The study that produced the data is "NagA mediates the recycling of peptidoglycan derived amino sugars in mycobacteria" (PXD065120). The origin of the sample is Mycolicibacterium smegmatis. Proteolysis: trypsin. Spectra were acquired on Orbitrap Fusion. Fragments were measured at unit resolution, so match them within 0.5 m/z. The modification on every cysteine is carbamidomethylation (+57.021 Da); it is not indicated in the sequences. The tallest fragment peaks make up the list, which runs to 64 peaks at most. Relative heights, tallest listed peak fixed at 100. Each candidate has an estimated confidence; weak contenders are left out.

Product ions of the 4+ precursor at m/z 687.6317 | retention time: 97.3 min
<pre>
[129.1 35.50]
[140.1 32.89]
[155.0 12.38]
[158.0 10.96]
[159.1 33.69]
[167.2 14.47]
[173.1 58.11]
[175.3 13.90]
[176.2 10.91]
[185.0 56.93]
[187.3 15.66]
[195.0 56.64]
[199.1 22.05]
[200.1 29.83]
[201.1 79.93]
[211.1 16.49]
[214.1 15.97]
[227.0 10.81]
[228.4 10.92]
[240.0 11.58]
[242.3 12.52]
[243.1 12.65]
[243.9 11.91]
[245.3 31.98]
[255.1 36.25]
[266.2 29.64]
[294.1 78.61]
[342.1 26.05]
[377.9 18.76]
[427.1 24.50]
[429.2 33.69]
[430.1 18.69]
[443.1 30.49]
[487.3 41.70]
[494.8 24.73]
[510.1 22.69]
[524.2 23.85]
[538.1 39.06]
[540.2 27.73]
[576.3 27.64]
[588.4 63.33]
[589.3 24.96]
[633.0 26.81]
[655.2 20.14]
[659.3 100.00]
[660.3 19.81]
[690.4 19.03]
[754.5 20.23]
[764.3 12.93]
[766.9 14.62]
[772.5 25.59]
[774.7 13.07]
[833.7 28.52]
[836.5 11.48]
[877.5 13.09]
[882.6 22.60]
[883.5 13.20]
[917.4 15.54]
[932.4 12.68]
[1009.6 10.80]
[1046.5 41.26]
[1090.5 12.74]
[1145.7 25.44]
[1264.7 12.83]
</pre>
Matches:
1) IKVTGHDGTVQQLTADVVLIATGASPR (very likely, 90%)
Chemical formula: C119H203N35O39; Calculated monoisotopic mass: 2746.4977 Da; Precursor mass error: -0.0 ppm; Intensity explained: 27%; Bonds covered: 9 of 26; From protein: NAD(P)H dehydrogenase (quinone) (MSMEG_1735, A0QT69); Taxon: Mycolicibacterium smegmatis; Measured neutral mass: 2746.498 Da
Fragment annotation: y7 659.3 | y6 588.4 | y5 487.3 | b12 2+ 633.0 | y3-NH3 342.1 | y8 772.5 | y6 iso1 589.3 | b17 2+ 882.6 | y8-H2O or b22 3+ 754.5 | y7 iso1 660.3 | a2 214.1 | y1 175.3 | b12 1264.7 | b18 2+ 932.4 | b2 242.3 | y25 3+ 836.5 | y1-NH3 158.0